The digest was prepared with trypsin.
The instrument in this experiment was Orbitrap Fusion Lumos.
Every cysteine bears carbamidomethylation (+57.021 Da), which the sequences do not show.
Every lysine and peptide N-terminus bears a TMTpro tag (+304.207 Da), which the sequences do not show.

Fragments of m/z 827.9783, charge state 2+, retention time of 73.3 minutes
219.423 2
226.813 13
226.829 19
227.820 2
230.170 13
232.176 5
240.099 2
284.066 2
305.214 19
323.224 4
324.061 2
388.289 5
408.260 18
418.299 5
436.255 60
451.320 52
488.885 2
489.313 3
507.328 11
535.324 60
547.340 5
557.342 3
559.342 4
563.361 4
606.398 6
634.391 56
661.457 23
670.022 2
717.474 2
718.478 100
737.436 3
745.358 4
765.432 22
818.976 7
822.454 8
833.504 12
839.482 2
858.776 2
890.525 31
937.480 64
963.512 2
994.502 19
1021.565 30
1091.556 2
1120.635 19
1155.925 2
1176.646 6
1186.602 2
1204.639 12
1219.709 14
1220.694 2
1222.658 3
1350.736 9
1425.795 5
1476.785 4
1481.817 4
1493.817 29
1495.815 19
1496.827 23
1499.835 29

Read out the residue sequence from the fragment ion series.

The neutral mass calculated from the precursor m/z 827.9783 and charge 2+ is 1653.942 Da.

The y-ion series, read from the C-terminus, with a start of 19.018 (water plus a proton):
y1 451.320: +432.302 = K(+304.21)
y3 661.457: +210.137 = a gap, perhaps L/I + P
y4 718.478: +57.021 = G
y5 833.504: +115.026 = a gap consistent with D
y6 890.525: +57.021 = G
y7 1021.565: +131.040 = M
y8 1120.635: +99.070 = V
y9 1219.709: +99.074 = V
Mass difference, last y ion to MH+: 435.24 = M with the terminal +304.21

b series, N-terminal end first, starting from the mass of a proton (1.007):
b1 436.255: +435.248 = M with the terminal +304.21
b2 535.324: +99.069 = V
b3 634.391: +99.067 = V
b4 765.432: +131.041 = M
b5 822.454: +57.022 = G
b6 937.480: +115.026 = a gap consistent with D
b7 994.502: +57.022 = G
b8 1091.556: +97.054 = P
b9 1204.639: +113.083 = L/I
Last b -> MH+ - H2O (whole peptide): 432.30 = K(+304.21)

Together the steps give MVVMG[115.026]GPLK, with each open stretch written as its mass. Each L may be isoleucine.

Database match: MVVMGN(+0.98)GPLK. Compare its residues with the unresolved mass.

Gap 115.026 -> N(+0.98) (115.027)
Peptide mass: 1653.944 Da (calculated).

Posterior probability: 99%
Ion assignments:
305.214: cleaved tag
408.260: a(1)
436.255: b(1)
451.320: y(1)
507.328: a(2)
535.324: b(2)
606.398: a(3)
634.391: b(3)
661.457: y(3)
718.478: y(4)
737.436: a(4)
765.432: b(4)
818.976: parent-H2O(2+)
822.454: b(5)
833.504: y(5)
890.525: y(6)
937.480: b(6)
994.502: b(7)
1021.565: y(7)
1091.556: b(8)
1120.635: y(8)
1176.646: a(9)
1204.639: b(9)
1219.709: y(9)